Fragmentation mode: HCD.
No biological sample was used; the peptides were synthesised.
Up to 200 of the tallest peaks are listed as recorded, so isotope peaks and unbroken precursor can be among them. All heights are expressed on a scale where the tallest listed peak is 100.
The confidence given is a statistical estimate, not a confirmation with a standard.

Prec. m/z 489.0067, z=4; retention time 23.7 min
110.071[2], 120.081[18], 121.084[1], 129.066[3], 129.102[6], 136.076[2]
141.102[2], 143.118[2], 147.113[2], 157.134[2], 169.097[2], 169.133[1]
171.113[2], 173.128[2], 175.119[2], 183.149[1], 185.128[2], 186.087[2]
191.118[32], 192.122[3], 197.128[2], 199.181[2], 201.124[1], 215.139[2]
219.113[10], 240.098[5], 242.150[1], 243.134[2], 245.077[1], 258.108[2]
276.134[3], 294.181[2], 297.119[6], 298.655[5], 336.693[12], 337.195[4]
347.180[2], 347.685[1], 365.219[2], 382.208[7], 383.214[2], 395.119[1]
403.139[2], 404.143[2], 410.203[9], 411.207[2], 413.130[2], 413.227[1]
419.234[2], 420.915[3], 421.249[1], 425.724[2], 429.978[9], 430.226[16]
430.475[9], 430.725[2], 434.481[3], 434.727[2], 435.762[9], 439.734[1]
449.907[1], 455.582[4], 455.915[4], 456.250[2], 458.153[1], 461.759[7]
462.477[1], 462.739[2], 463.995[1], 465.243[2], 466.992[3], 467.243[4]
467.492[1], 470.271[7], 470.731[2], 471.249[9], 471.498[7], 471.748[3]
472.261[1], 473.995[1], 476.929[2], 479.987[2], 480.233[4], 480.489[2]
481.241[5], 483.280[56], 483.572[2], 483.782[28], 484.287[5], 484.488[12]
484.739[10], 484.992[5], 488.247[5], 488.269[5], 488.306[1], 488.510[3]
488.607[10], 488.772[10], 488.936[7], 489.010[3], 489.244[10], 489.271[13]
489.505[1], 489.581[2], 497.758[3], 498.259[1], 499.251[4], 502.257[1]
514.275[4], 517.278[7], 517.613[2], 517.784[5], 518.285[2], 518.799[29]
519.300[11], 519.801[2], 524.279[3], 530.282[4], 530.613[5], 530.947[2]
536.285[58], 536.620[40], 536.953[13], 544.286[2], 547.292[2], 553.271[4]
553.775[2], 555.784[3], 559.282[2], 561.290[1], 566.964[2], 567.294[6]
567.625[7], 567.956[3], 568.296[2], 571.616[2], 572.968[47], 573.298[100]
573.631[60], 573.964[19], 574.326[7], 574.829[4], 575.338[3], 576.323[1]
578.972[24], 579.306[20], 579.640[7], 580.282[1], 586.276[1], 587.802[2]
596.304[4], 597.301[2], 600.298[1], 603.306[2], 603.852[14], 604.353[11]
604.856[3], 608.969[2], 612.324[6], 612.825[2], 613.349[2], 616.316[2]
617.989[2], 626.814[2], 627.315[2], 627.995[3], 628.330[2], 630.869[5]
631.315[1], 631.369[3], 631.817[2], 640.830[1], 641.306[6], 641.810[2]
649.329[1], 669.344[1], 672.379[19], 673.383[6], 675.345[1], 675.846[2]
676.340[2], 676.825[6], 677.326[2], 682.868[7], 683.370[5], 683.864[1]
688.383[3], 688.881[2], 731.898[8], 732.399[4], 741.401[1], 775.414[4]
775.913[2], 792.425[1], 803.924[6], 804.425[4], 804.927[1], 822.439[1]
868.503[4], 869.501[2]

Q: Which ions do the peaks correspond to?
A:
110.07 imm(H)
120.08 imm(F)
121.08 imm(F)+i
175.12 y1
191.12 a2
192.12 a2+i
219.11 b2
413.23 y3
420.92 y10(3+)
421.25 y10(3+)+i
434.48 y15(4+)
439.73 y7(2+)
471.25 y16(4+)
471.50 y16(4+)+i
471.75 y16(4+)+2i
489.01 parent(4+)
514.28 y4
517.28 y13(3+)
517.61 y13(3+)+i
536.29 y14(3+)
536.62 y14(3+)+i
536.95 y14(3+)+2i
574.33 y9(2+)
574.83 y9(2+)+i
578.97 y15(3+)
579.31 y15(3+)+i
579.64 y15(3+)+2i
628.00 y16(3+)
628.33 y16(3+)+i
630.87 y10(2+)
631.37 y10(2+)+i
688.38 y11(2+)
688.88 y11(2+)+i
731.90 y12(2+)
732.40 y12(2+)+i
741.40 y6
775.41 y13(2+)
775.91 y13(2+)+i
803.92 y14(2+)
804.43 y14(2+)+i
804.93 y14(2+)+2i

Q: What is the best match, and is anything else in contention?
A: AFQGSSDLIRHQVTHTR (confidence 0.99)